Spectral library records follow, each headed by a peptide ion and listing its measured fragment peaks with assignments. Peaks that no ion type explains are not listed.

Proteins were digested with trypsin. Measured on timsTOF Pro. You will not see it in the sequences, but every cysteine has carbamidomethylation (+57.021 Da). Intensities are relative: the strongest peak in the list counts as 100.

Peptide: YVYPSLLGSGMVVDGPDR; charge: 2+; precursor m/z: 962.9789
235.144 = 4.5% = a2
263.135 = 4.1% = b2
298.175 = 4.0% = int. PSL
426.199 = 12.7% = b3
444.220 = 10.4% = y4
445.209 = 2.0% = int. MVVD
523.259 = 1.8% = b4
559.242 = 7.4% = y5
610.285 = 1.7% = b5
658.311 = 6.8% = y6
658.335 = 5.8% = y13++
695.373 = 2.8% = a6
705.358 = 9.7% = b6-H2O
723.368 = 10.1% = b6
757.380 = 5.6% = y7
818.446 = 3.3% = b7-H2O
836.451 = 16.8% = b7
888.413 = 1.9% = y8
893.476 = 5.3% = b8
945.444 = 11.6% = y9
1032.474 = 5.7% = y10
1089.490 = 35.7% = y11
1168.569 = 1.8% = b11
1202.576 = 10.5% = y12
1315.667 = 2.4% = y13
1481.741 = 6.8% = b14
1499.753 = 12.8% = y15
1644.800 = 5.2% = y16-H2O
1662.811 = 100.0% = y16
1924.938 = 85.9% = prec
How sure: confident

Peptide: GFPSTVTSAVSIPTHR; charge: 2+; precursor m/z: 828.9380
359.192 = 17.2% = int. VTSA
486.256 = 10.9% = int. PSTVT
493.252 = 4.1% = y4-NH3
510.274 = 34.1% = y4
571.288 = 24.0% = b6-H2O
623.358 = 28.1% = y5
626.344 = 23.2% = y12-NH3++
690.347 = 15.7% = b7
717.890 = 26.6% = y14-H2O++
726.897 = 94.0% = y14++
809.465 = 42.7% = y7
848.422 = 6.7% = b9
880.510 = 14.2% = y8
947.489 = 7.1% = b10
967.531 = 85.8% = y9
1068.581 = 54.3% = y10
1167.651 = 6.7% = y11
1355.732 = 21.7% = y13
1656.875 = 100.0% = prec
How sure: confident

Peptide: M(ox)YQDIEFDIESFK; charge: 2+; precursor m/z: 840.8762
283.109 = 36.5% = a2
311.103 = 20.4% = b2
357.177 = 3.7% = int. QDI
358.157 = 2.5% = int. DIE
375.166 = 10.2% = b3-CH4SO
381.214 = 6.6% = y3
392.145 = 5.7% = int. EFD
407.157 = 4.3% = int. YQD
421.154 = 4.4% = b3-H2O
439.163 = 31.9% = b3
490.191 = 15.4% = b4-CH4SO
492.242 = 5.3% = y4-H2O
505.230 = 6.8% = int. DIEF
510.254 = 31.4% = y4
537.163 = 2.8% = b4-NH3
554.189 = 40.3% = b4
605.334 = 3.4% = y5-H2O
623.339 = 21.5% = y5
639.278 = 13.2% = a5
649.261 = 4.8% = b5-H2O
667.274 = 23.4% = b5
738.365 = 31.1% = y6
796.314 = 10.1% = b6
832.360 = 16.3% = prec-NH3++
885.432 = 46.4% = y7
996.474 = 4.2% = y8-H2O
1014.475 = 100.0% = y8
1058.417 = 4.0% = b8
1127.557 = 20.4% = y9
1242.586 = 44.8% = y10
1352.641 = 17.0% = y11-H2O
1353.617 = 6.2% = y11-NH3
1370.645 = 28.1% = y11
1533.719 = 8.5% = y12
1680.742 = 27.5% = prec
How sure: confident

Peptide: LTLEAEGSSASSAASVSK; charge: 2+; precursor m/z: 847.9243
215.137 = 4.5% = b2
234.143 = 3.2% = y2
310.211 = 17.6% = b3-H2O
314.170 = 9.1% = int. LEA
333.212 = 6.4% = y3
344.180 = 6.6% = int. TLE
415.216 = 14.9% = int. TLEA
420.243 = 11.1% = y4
429.269 = 7.8% = a4
439.253 = 5.9% = b4-H2O
443.211 = 8.1% = int. LEAE
457.263 = 32.1% = b4
491.279 = 9.0% = y5
500.306 = 7.8% = a5
510.289 = 9.7% = b5-H2O
528.299 = 18.0% = b5
562.317 = 6.7% = y6
610.789 = 2.5% = y14-H2O++
619.790 = 3.5% = y14++
629.349 = 6.3% = a6
639.331 = 12.6% = b6-H2O
649.348 = 20.9% = y7
657.342 = 18.4% = b6
684.316 = 8.2% = y15++
714.365 = 8.0% = b7
731.855 = 5.7% = y16-H2O++
736.381 = 36.1% = y8
782.380 = 2.2% = y17-H2O++
783.392 = 5.4% = b8-H2O
789.409 = 1.7% = y9-H2O
801.397 = 8.5% = b8
807.418 = 30.4% = y9
838.921 = 7.4% = prec-H2O++
870.419 = 6.4% = b9-H2O
894.449 = 42.2% = y10
941.456 = 2.1% = b10-H2O
959.463 = 2.0% = b10
981.485 = 29.7% = y11
1020.487 = 2.8% = y12-H2O
1038.503 = 100.0% = y12
1149.532 = 3.8% = y13-H2O
1167.545 = 53.0% = y13
1220.571 = 2.3% = y14-H2O
1238.583 = 40.7% = y14
1349.617 = 8.5% = y15-H2O
1367.630 = 13.8% = y15
1462.700 = 12.4% = y16-H2O
1480.712 = 46.6% = y16
1581.754 = 6.5% = y17
1694.839 = 44.5% = prec
How sure: confident

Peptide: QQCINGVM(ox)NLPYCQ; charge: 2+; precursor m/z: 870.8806
289.097 = 1.8% = y2-H2O
307.106 = 15.2% = y2
375.170 = 3.4% = int. M(ox)NL
417.155 = 6.8% = b3
421.152 = 14.4% = int. PYC
445.182 = 1.8% = int. CING
550.199 = 5.5% = y4-NH3
567.221 = 100.0% = y4
644.279 = 3.5% = b5
680.306 = 10.4% = y5
684.276 = 7.0% = b6-NH3
800.371 = 4.0% = b7
947.401 = 2.7% = b8
1033.454 = 1.8% = a9
1061.447 = 5.5% = b9
1156.509 = 20.5% = b10-H2O
1174.535 = 21.5% = b10
How sure: confident